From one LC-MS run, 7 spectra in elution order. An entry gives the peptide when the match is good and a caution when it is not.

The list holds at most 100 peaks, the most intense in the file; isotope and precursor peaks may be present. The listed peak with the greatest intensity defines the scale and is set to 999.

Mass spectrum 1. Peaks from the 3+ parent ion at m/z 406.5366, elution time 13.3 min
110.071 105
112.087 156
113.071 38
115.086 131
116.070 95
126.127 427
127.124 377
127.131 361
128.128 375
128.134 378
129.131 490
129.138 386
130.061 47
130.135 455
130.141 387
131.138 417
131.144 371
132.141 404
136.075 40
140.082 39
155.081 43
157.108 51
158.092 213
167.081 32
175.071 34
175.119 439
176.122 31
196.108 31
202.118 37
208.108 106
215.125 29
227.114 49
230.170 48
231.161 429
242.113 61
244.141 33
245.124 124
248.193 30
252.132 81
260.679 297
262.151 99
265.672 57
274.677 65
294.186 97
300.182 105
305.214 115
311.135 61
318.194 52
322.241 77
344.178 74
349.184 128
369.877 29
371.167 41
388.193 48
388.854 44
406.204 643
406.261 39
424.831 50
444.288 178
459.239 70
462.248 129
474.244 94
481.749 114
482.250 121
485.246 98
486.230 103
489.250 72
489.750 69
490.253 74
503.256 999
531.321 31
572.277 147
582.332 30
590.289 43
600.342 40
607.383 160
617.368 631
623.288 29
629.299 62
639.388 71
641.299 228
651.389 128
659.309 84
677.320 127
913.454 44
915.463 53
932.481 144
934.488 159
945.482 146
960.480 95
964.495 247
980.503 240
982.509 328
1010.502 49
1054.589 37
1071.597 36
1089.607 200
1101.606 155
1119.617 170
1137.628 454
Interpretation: [TMTpro]-RSS[Phospho]PGSSR, 0.85; [TMTpro]-RS[Phospho]SPGSSR, 0.15
Modifications: a TMTpro tag on the N-terminus and phosphorylation on S3
Monoisotopic mass: 1216.5886 Da
Mass error: -0.5 ppm
Bonds covered: 6 of 7
Measured neutral mass: 1216.588 Da
Explained peaks under the best match:
112.087	immonium R-NH3
126.127	reporter
127.124	reporter
127.131	reporter
128.128	reporter
128.134	reporter
129.131	reporter
129.138	reporter
130.135	reporter
130.141	reporter
131.138	reporter
131.144	reporter
132.141	reporter
157.108	y1-H2O
158.092	y1-NH3
175.119	y1
176.122	y1 isotope
231.161	b1++
242.113	int. PGS
244.141	y2-H2O
245.124	y2-NH3
252.132	y5++
262.151	y2
265.672	b2-H2O++
274.677	b2++
305.214	tag ion
349.184	y3
388.193	y4-H2O
485.246	y5-H2O
486.230	y5-NH3
503.256	y5
531.321	b2-NH3
572.277	y6-H3PO4
617.368	b3-H3PO4
659.309	y7-H3PO4

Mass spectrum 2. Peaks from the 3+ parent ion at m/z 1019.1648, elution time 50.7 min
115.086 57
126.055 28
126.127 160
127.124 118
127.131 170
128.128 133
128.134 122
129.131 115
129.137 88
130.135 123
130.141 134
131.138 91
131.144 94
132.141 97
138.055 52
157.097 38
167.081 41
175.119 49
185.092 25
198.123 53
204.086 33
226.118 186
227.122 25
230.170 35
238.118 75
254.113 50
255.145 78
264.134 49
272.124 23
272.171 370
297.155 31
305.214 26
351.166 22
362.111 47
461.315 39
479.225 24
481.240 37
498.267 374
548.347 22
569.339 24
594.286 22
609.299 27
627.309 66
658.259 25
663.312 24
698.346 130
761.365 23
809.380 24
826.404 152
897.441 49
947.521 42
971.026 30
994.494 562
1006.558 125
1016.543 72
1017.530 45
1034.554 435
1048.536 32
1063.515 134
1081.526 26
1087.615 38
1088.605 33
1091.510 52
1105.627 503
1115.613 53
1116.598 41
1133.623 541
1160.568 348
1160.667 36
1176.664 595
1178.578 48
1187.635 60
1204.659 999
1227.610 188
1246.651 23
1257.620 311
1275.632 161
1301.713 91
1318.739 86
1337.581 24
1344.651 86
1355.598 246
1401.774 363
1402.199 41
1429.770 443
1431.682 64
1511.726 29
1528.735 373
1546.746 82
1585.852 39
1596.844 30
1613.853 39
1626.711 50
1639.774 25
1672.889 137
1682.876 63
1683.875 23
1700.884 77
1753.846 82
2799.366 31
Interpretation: [TMTpro]-RSPASSGSVAPQPSSPPS[Phospho]PAQAEPEPR, 0.98
Modifications: a TMTpro tag on the N-terminus and phosphorylation on S18
Monoisotopic mass: 3054.4732 Da
Mass error: -0.2 ppm
Bonds covered: 18 of 26
Measured neutral mass: 3054.473 Da
Explained peaks:
126.127	reporter
127.124	reporter
127.131	reporter
128.128	reporter
128.134	reporter
129.131	reporter
129.137	reporter
130.135	reporter
130.141	reporter
131.138	reporter
131.144	reporter
132.141	reporter
157.097	int. SP-CO
167.081	int. SP-H2O
175.119	y1
185.092	int. SP
198.123	int. PQ-CO
226.118	int. PQ
227.122	int. PQ isotope
254.113	int. PSS-H2O
255.145	y2-NH3
272.124	int. PSS
272.171	y2
297.155	int. APQ
305.214	tag ion
362.111	int. PPS[Phospho]
461.315	b1
481.240	y4-NH3
498.267	y4
548.347	b2
594.286	int. PQPSSP
609.299	y5-H2O
627.309	y5
658.259	int. PPS[Phospho]PAQ
698.346	y6
809.380	y7-NH3
826.404	y7
897.441	y8
947.521	b7
994.494	y9
1006.558	a8
1016.543	b8-H2O
1017.530	b8-NH3
1034.554	b8
1063.515	y10-H3PO4
1105.627	a9
1115.613	b9-H2O
1116.598	b9-NH3
1133.623	b9
1160.568	y11-H3PO4
1176.664	a10
1187.635	b10-NH3
1204.659	b10
1257.620	y12-H3PO4
1301.713	b11
1337.581	y12-H2O
1344.651	y13-H3PO4
1355.598	y12
1401.774	a12
1429.770	b12
1431.682	y14-H3PO4
1528.735	y15-H3PO4
1585.852	a14
1613.853	b14
1626.711	y15
1672.889	a15
1682.876	b15-H2O
1683.875	b15-H2O isotope
1700.884	b15
1753.846	y17-H3PO4

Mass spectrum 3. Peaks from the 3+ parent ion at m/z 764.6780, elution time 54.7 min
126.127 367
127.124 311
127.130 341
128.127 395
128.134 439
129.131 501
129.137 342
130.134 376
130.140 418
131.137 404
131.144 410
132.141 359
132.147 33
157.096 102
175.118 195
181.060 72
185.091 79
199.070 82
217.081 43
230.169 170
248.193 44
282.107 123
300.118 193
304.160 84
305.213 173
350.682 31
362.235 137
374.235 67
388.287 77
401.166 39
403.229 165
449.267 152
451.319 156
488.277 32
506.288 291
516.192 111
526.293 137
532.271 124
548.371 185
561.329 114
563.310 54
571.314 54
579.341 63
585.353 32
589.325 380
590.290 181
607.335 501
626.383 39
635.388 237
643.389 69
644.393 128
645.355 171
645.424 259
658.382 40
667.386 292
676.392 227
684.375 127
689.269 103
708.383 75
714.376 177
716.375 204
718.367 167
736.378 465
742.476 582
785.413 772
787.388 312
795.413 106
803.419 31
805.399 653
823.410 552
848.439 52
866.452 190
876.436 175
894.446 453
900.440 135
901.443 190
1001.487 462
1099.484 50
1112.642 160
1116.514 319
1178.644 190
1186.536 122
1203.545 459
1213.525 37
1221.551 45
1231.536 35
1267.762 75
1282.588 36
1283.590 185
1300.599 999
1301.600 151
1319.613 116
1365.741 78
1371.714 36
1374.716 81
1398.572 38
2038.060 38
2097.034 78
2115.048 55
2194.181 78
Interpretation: [TMTpro]-GSGTESAPSDTDAS[Phospho]LEVER, 0.99
Modifications: a TMTpro tag on the N-terminus and phosphorylation on S14
Monoisotopic mass: 2291.0127 Da
Mass error: -0.2 ppm
Bonds covered: 12 of 18
Measured neutral mass: 2291.012 Da
Explained peaks:
126.127	reporter
127.124	reporter
127.130	reporter
128.127	reporter
128.134	reporter
129.131	reporter
129.137	reporter
130.134	reporter
130.140	reporter
131.137	reporter
131.144	reporter
132.141	reporter
132.147	reporter
157.096	int. PS-CO
175.118	y1
185.091	int. PS
199.070	int. ES-H2O
217.081	int. ES
282.107	int. PSD-H2O
300.118	int. PSD
304.160	y2
305.213	tag ion
362.235	b1
401.166	int. PSDT
403.229	y3
449.267	b2
488.277	b3-H2O
506.288	b3
516.192	int. PSDTD
532.271	y4
579.341	a4
589.325	b4-H2O
607.335	b4
645.355	y5
708.383	a5
714.376	y6-H3PO4
718.367	b5-H2O
736.378	b5
785.413	y7-H3PO4
795.413	a6
805.399	b6-H2O
823.410	b6
866.452	a7
876.436	b7-H2O
894.446	b7
900.440	y8-H3PO4
1001.487	y9-H3PO4
1116.514	y10-H3PO4
1203.545	y11-H3PO4
1300.599	y12-H3PO4
1301.600	y12-H3PO4 isotope
1398.572	y12

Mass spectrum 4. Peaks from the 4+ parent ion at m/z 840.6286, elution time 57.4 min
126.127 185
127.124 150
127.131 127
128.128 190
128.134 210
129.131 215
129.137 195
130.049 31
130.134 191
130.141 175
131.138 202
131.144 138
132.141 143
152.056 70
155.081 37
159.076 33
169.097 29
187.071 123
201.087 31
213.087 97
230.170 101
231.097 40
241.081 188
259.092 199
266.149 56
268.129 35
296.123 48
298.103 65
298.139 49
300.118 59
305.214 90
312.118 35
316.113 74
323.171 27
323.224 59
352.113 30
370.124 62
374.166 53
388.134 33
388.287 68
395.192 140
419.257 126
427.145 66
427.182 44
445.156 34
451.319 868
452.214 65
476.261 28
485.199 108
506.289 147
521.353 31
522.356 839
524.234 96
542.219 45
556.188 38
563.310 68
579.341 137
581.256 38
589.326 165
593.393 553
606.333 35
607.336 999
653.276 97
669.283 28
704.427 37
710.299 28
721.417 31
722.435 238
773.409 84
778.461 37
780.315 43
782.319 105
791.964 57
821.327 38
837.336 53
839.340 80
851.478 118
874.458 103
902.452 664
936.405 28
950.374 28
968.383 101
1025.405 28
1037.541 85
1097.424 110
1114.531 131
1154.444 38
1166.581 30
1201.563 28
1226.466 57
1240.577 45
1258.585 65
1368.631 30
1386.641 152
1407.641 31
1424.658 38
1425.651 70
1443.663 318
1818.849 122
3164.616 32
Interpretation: [TMTpro]-NSTPS[Phospho]EPDSGQGPPAEEEEGEEEAAK[TMTpro], 0.95
Modifications: a TMTpro tag on the N-terminus, phosphorylation on S5 and a TMTpro tag on K26
Monoisotopic mass: 3358.4859 Da
Mass error: -0.2 ppm
Bonds covered: 12 of 25
Measured neutral mass: 3358.485 Da
Explained peaks:
126.127	reporter
127.124	reporter
127.131	reporter
128.128	reporter
128.134	reporter
129.131	reporter
129.137	reporter
130.134	reporter
130.141	reporter
131.138	reporter
131.144	reporter
132.141	reporter
155.081	int. GP
159.076	int. EG-CO
169.097	int. PA
187.071	int. EG
201.087	int. AE
213.087	int. PD
231.097	int. EE-CO
241.081	int. EE-H2O
259.092	int. EE
266.149	int. PPA
298.103	int. EEG-H2O
298.139	int. PAE
300.118	int. PDS
305.214	tag ion
316.113	int. EEG
323.171	int. GPPA
370.124	int. EEE-H2O
388.134	int. EEE
395.192	int. PPAE
419.257	b1
427.182	int. PAEE
445.156	int. EEEG
451.319	y1
485.199	int. PDSGQ
506.289	b2
522.356	y2
524.234	int. PPAEE
542.219	int. PDSGQG
579.341	a3
589.326	b3-H2O
593.393	y3
607.336	b3
653.276	int. PPAEEE
704.427	y4-H2O
722.435	y4
773.409	b5-H3PO4
851.478	y5
902.452	b6-H3PO4
1037.541	y7
1114.531	b8-H3PO4
1166.581	y8
1201.563	b9-H3PO4
1258.585	b10-H3PO4
1386.641	b11-H3PO4
1407.641	y10-NH3
1424.658	y10
1443.663	b12-H3PO4
1818.849	y14

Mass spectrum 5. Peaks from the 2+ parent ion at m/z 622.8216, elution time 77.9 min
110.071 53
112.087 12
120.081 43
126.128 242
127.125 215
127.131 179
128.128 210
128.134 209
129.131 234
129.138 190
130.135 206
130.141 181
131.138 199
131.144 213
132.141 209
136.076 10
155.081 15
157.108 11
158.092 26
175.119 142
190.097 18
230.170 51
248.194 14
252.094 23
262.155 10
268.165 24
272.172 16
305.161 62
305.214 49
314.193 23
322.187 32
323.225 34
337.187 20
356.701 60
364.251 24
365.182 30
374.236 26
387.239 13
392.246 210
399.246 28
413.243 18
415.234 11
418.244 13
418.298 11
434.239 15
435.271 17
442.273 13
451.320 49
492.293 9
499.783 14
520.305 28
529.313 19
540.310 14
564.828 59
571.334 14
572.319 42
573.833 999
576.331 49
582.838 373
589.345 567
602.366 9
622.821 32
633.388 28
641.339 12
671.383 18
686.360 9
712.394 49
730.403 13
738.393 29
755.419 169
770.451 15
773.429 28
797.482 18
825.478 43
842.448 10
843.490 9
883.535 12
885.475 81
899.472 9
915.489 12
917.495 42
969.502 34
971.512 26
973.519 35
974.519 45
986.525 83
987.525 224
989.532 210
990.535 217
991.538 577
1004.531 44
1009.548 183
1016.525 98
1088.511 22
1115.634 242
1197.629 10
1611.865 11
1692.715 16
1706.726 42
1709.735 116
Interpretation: [TMTpro]-SPS[Phospho]PGLFR, 0.98
Modifications: a TMTpro tag on the N-terminus and phosphorylation on S3
Monoisotopic mass: 1243.6287 Da
Mass error: -0.0 ppm
Bonds covered: 6 of 7
Measured neutral mass: 1243.629 Da
Explained peaks:
112.087	immonium R-NH3
120.081	immonium F
126.128	reporter
127.125	reporter
127.131	reporter
128.128	reporter
128.134	reporter
129.131	reporter
129.138	reporter
130.135	reporter
130.141	reporter
131.138	reporter
131.144	reporter
132.141	reporter
157.108	y1-H2O
158.092	y1-NH3
175.119	y1
268.165	int. PGL
305.161	y2-NH3
305.214	tag ion
322.187	y2
364.251	a1
392.246	b1
415.234	int. PGLF
418.244	y3-NH3
435.271	y3
492.293	y4
572.319	y5-NH3
573.833	precursor-H3PO4++
589.345	y5
622.821	precursor++
712.394	b5-H3PO4
755.419	y7-H3PO4
825.478	b6-H3PO4

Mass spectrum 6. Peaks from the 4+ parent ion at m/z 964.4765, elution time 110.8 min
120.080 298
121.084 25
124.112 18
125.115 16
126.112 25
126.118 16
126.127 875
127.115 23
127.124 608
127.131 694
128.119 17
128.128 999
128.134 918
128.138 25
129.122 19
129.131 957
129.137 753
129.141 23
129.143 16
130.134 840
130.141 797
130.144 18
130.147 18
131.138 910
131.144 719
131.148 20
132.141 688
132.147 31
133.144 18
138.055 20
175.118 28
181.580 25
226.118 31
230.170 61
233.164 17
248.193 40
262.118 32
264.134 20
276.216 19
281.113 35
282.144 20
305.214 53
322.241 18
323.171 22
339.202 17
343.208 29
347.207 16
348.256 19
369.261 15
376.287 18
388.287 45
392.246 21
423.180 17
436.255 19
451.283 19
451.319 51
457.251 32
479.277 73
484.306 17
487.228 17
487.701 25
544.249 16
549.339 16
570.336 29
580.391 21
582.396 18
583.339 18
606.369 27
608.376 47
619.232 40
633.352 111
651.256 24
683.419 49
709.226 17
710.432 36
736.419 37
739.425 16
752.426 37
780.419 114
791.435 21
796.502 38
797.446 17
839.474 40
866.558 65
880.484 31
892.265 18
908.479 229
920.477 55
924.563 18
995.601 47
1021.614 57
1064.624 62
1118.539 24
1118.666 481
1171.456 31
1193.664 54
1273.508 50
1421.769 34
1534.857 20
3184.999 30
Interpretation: [TMTpro]-SSPGFQPTTMEGS[Phospho]PTGSSSLLSSEPPQIIINPAR, 0.50; [TMTpro]-SSPGFQPTTMEGSPTGS[Phospho]SSLLSSEPPQIIINPAR, 0.10; [TMTpro]-SSPGFQPTTMEGSPTGSS[Phospho]SLLSSEPPQIIINPAR, 0.10; [TMTpro]-SSPGFQPTT[Phospho]MEGSPTGSSSLLSSEPPQIIINPAR, 0.10
Measured neutral mass: 3853.877 Da
Explained peaks under the best match:
120.080	immonium F
121.084	immonium F isotope
126.118	reporter
126.127	reporter
127.124	reporter
127.131	reporter
128.128	reporter
128.134	reporter
128.138	reporter
129.131	reporter
129.137	reporter
129.141	reporter
129.143	reporter
130.134	reporter
130.141	reporter
130.144	reporter
130.147	reporter
131.138	reporter
131.144	reporter
131.148	reporter
132.141	reporter
132.147	reporter
133.144	reporter
175.118	y1
226.118	int. QP
305.214	tag ion
323.171	int. PPQ
339.202	int. PQI
343.208	y3
392.246	b1
436.255	int. PPQI
451.283	a2
457.251	y4
479.277	b2
549.339	int. PPQII
570.336	y5
633.352	b4
683.419	y6
752.426	a5
780.419	b5
796.502	y7
880.484	a6
908.479	b6
924.563	y8
1021.614	y9
1118.666	y10
1421.769	y13
1534.857	y14

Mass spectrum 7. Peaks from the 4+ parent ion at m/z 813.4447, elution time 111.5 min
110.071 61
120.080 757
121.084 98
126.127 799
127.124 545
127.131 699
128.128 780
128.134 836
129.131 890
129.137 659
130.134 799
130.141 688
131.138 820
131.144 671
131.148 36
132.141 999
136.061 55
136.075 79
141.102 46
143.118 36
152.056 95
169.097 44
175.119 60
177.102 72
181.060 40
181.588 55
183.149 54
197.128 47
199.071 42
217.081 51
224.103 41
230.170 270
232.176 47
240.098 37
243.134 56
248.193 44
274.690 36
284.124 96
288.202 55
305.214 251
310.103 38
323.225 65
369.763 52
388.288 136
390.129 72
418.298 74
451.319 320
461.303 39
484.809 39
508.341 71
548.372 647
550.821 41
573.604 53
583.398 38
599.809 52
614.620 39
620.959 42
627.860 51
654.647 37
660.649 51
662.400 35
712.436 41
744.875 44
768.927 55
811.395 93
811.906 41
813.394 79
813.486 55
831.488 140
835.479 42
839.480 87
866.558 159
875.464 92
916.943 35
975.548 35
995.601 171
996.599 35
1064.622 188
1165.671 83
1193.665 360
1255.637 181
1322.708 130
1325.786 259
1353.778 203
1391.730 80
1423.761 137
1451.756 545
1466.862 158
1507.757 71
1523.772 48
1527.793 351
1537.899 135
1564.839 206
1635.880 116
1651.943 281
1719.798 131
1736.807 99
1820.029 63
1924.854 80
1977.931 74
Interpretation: [TMTpro]-IARLSS[Phospho]GEGPVLANVSELELPADPK[TMTpro], 0.60; [TMTpro]-IARLS[Phospho]SGEGPVLANVSELELPADPK[TMTpro], 0.40
Measured neutral mass: 3249.750 Da
Explained peaks under the best match:
126.127	reporter
127.124	reporter
127.131	reporter
128.128	reporter
128.134	reporter
129.131	reporter
129.137	reporter
130.134	reporter
130.141	reporter
131.138	reporter
131.144	reporter
131.148	reporter
132.141	reporter
274.690	y2++
284.124	int. EGP
305.214	tag ion
323.225	b3++
418.298	b1
451.319	y1
548.372	y2
550.821	b8-H3PO4++
599.809	b8++
627.860	b10-H3PO4++
831.488	y5
875.464	b14++
1255.637	b9
1353.778	b11-H3PO4
1391.730	b24-H2O++
1423.761	a11
1451.756	b11
1466.862	b12-H3PO4
1537.899	b13-H3PO4
1564.839	b12
1635.880	b13
1651.943	b14-H3PO4

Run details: This one is from Mus musculus. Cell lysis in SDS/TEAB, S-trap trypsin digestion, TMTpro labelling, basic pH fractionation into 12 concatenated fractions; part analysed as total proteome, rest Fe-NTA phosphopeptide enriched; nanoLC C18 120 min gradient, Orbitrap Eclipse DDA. enzyme=trypsin.